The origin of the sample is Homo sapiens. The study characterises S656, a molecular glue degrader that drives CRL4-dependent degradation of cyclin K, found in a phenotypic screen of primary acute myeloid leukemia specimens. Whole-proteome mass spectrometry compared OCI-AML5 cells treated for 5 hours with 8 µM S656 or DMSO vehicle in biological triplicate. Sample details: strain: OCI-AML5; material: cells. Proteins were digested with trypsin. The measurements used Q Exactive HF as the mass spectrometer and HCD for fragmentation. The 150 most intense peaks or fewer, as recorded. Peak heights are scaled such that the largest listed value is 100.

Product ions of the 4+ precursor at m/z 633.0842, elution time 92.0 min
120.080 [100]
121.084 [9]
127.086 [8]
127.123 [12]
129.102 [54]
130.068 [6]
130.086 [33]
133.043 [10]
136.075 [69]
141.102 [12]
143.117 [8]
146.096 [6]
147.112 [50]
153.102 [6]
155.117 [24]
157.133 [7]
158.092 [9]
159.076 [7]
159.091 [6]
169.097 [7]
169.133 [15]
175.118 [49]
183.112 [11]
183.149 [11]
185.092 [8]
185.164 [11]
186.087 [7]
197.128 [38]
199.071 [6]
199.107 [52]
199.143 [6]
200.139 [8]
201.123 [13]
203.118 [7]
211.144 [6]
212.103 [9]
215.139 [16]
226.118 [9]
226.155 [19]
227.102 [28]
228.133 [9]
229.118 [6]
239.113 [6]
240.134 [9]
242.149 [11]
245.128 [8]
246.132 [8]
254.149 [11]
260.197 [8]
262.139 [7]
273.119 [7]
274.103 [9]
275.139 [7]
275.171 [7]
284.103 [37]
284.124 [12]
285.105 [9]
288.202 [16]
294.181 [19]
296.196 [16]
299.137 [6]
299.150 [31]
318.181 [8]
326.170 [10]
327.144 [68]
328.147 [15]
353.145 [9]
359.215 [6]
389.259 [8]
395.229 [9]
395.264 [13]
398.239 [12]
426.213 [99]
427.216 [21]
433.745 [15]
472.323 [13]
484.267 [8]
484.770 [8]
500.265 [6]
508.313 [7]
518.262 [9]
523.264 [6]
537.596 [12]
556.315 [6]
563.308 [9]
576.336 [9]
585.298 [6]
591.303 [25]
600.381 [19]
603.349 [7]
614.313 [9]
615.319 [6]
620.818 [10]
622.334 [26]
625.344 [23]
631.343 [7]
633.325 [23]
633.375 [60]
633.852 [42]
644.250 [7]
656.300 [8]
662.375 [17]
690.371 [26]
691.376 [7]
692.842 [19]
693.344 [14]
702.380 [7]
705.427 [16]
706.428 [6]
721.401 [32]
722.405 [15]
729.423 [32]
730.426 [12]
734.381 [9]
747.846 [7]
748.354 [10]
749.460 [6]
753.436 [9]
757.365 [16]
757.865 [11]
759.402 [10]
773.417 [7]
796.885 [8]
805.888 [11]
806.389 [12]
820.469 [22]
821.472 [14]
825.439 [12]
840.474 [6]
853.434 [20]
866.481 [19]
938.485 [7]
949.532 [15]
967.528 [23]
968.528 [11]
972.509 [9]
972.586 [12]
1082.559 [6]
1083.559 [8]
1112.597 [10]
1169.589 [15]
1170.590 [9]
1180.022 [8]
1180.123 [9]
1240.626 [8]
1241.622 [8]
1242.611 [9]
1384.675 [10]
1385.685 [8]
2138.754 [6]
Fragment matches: y1 at 175.118, y2 at 288.202, y4 at 472.323, y5 at 600.381, y6 at 729.423, y7 at 866.481, y7^2+ at 433.745, y8 at 967.528, y8^2+ at 484.267, y9 at 1082.559, y10 at 1169.589, y10^2+ at 585.298, y11 at 1240.626, y11^2+ at 620.818, y13 at 1384.675, y13^2+ at 692.842, y14^2+ at 757.365, y15^2+ at 805.888, y15^3+ at 537.596, b2 at 327.144, b3 at 426.213, b4 at 523.264, b4^2+ at 262.139, b5 at 622.334, b6 at 721.401, b7 at 820.469, y1-NH3 at 158.092, y14-H2O^2+ at 748.354, y15-H2O^2+ at 796.885, a2 at 299.150, int(EGS) at 274.103, int(PEG) at 284.124, int(VPV) at 296.196, int(VPE) at 326.170, int(VPVV) at 395.264, imm. Y at 136.075, b2 isotope at 328.147, b3 isotope at 427.216, y8^2+ isotope at 484.770, y13^2+ isotope at 693.344, b6 isotope at 722.405, y6 isotope at 730.426, y14^2+ isotope at 757.865, y15^2+ isotope at 806.389, b7 isotope at 821.472, y8 isotope at 968.528, y9 isotope at 1083.559, y10 isotope at 1170.590, y11 isotope at 1241.622, y13 isotope at 1385.685
Matches:
1. [+26.0157]-YHVPVVVVPEGSASDTHEQAILR (prob. 90%)
Modifications: an acetaldehyde adduct on the N-terminus
Share of listed intensity explained: 40%
Cleavages seen: 19 of 22
Protein match: Dolichyl-diphosphooligosaccharide--protein glycosyltransferase subunit 2 (RPN2, P04844)
Position in protein: 267-289
Protein's organism: Homo sapiens
Neutral mass: 2528.308 Da
Residues the ladder does not order: Y1-H2, G11-S12, A20-I21